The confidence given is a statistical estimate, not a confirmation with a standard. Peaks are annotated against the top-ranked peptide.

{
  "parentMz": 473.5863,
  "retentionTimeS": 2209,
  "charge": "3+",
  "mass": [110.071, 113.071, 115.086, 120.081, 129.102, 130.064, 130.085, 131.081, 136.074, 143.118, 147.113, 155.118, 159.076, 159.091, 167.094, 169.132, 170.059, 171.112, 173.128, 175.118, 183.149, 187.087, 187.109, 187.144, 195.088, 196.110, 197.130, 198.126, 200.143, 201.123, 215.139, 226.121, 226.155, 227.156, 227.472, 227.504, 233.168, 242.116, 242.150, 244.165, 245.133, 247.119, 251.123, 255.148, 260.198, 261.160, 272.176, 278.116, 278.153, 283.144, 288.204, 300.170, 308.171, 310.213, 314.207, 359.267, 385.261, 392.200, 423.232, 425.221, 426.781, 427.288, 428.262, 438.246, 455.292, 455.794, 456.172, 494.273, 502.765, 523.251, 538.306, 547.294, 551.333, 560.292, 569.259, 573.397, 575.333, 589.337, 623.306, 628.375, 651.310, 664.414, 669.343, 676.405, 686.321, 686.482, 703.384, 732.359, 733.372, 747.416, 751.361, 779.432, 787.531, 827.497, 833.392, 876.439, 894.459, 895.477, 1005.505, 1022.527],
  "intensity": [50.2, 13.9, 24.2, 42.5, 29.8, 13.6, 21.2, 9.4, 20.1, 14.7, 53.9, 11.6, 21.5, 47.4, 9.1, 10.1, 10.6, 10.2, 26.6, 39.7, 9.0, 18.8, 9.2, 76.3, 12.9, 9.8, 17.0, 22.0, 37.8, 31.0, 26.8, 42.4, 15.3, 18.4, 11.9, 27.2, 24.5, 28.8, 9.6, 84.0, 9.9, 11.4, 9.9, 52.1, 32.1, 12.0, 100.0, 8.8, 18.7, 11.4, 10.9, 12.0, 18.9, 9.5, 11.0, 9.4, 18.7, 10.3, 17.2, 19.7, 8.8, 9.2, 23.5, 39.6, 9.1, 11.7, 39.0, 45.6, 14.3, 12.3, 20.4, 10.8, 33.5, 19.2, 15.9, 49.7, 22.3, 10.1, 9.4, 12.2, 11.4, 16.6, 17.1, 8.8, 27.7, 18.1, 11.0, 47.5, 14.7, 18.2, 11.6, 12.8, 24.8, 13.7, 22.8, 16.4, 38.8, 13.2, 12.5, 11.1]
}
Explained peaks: {"147.113": "y1", "244.165": "y2", "438.246": "y4", "551.333": "y5", "664.414": "y6", "894.459": "y8", "1022.527": "y9", "560.292": "y10++", "300.170": "b2", "129.102": "y1-H2O", "130.085": "y1-NH3", "226.155": "y2-H2O", "1005.505": "y9-NH3", "502.765": "y9-H2O++", "272.176": "a2", "308.171": "internal-LGH", "456.172": "internal-PQN[+0.9840]D", "569.259": "internal-PQN[+0.9840]DL", "110.071": "immonium H", "159.091": "immonium W"}
Top candidate: WLPQN[+0.9840]DLLGHPK [medium] or WIPQN[+0.9840]DLLGHPK [very low]
These differ only by I and L, which have the same mass.
Measured neutral mass: 1417.737 Da

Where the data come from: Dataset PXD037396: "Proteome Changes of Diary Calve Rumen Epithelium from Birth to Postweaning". Organism of origin: Bos taurus. Sample details: strain: Holstein; material: rumen epithelium. Digestion protease: trypsin. Acquisition: HCD on Q Exactive HF.